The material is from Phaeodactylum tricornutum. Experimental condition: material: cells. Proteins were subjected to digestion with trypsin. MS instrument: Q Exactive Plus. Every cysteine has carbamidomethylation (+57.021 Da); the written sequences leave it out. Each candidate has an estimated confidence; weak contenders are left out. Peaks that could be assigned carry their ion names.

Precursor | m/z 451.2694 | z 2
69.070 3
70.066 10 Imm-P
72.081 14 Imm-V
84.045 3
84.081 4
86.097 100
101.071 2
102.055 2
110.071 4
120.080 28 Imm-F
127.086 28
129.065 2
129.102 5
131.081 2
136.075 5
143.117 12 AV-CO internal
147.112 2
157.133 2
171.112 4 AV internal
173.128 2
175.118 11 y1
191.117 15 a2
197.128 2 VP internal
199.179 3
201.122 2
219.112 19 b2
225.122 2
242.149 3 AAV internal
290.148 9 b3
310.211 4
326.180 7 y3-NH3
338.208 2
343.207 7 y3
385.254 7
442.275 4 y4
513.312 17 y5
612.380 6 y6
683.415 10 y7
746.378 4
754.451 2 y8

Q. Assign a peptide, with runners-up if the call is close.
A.
1. FAAVAVPAR (90%)

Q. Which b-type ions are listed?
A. b2 and b3.

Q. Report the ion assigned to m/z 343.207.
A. Identity of m/z 343.207: y3 - the last 3 residues (PAR), charge 1+.

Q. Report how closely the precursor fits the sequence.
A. The deviation from the calculated m/z of 451.2663 is +6.8 ppm.

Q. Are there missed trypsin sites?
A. No, none.